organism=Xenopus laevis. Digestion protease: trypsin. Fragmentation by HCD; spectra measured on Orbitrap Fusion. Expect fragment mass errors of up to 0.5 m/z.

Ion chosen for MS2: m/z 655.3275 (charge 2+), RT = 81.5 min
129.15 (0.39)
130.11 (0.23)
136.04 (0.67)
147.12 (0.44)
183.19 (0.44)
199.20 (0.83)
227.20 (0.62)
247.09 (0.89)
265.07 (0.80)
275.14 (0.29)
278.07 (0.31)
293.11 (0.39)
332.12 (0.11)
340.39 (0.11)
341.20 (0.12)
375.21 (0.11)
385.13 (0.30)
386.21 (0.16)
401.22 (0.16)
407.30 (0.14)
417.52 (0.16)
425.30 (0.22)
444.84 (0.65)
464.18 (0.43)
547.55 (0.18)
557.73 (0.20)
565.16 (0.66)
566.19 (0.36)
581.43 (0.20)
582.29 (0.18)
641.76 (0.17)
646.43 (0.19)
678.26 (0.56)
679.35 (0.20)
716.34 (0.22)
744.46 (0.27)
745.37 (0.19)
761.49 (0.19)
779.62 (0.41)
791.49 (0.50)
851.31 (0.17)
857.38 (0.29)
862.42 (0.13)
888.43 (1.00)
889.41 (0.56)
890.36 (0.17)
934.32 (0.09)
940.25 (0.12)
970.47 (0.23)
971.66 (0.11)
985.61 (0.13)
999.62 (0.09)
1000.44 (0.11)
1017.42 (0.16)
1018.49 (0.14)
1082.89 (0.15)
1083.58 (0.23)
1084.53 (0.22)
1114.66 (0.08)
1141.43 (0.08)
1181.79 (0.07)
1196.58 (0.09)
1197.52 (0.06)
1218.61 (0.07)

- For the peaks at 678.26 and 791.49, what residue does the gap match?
  For a gap of 113.23, the match is leucine or isoleucine (L/I), with residue mass 113.08.

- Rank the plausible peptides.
  EYEPLLTWMK, probability 99%

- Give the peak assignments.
  y1-H2O 129.15; imm. Y 136.04; y1 147.12; a2 265.07; b2-H2O 275.14; y2 278.07; b2 293.11; y7^2 444.84; y3 464.18; y4 565.16; prec-H2O^2 646.43; y5 678.26; y5+i 679.35; y6 791.49; y7 888.43; y7+i 889.41; y8-NH3 1000.44; y8 1017.42

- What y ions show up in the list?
  y1, y2, y3, y4, y5, y6, y7 and y8.

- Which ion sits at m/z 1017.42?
  The peak at m/z 1017.42 is y8: the last 8 residues (EPLLTWMK), charge 1+.

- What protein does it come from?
  Endoplasmin (XELAEV_18017384mg, A0A974DD77), residues 613 to 622; number of other genes with the same peptide: 4.

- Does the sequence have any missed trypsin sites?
  None were missed.